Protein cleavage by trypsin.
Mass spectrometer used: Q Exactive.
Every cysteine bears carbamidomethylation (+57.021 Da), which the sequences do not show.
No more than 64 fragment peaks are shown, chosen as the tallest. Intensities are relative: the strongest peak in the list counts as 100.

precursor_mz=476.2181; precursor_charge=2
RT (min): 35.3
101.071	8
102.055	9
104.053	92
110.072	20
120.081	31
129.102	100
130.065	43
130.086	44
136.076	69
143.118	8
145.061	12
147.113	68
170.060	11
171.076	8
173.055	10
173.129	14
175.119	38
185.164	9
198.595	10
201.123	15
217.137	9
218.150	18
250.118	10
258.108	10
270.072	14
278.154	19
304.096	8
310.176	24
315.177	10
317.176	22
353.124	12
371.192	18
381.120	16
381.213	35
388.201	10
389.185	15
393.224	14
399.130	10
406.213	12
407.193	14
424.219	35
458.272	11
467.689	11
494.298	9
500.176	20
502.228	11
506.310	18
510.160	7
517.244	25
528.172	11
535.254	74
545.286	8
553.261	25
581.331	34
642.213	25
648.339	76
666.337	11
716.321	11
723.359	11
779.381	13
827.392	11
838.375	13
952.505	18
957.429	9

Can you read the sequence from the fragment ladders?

The 2+ precursor at m/z 476.2181 corresponds to a neutral mass of 950.422 Da.

y ladder as read from the C-terminus, with water plus a proton (19.018) as the base:
y1 147.113: +128.095 = K
y2 278.154: +131.041 = M
y3 406.213: +128.059 = Q
y4 535.254: +129.041 = E
y5 648.339: +113.085 = L/I
y6 779.381: +131.042 = M
Taking the last y ion from MH+ leaves 172.05 = possibly D + G

b series | from N-terminus | start H+ (1.007):
b2 173.055: +172.048 = possibly D + G
b3 304.096: +131.041 = M

Reading, N- to C-terminus: (172.048 Da)MLEQMK (unresolved stretches are given as masses). Any L could be I.

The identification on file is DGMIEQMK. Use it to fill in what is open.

- DG: calculated 172.048, observed 172.048
Its calculated mass is 950.420 Da, and the precursor gives 950.422.

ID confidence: confident
Matched peaks: 101.07 (immonium Q) | 102.06 (immonium E) | 104.05 (immonium M) | 129.10 (y1-H2O) | 130.09 (y1-NH3) | 145.06 (a2) | 147.11 (y1) | 173.06 (b2) | 278.15 (y2) | 304.10 (b3) | 371.19 (IEQ internal) | 388.20 (y3-H2O) | 389.19 (y3-NH3) | 406.21 (y3) | 517.24 (y4-H2O) | 535.25 (y4) | 648.34 (y5) | 779.38 (y6)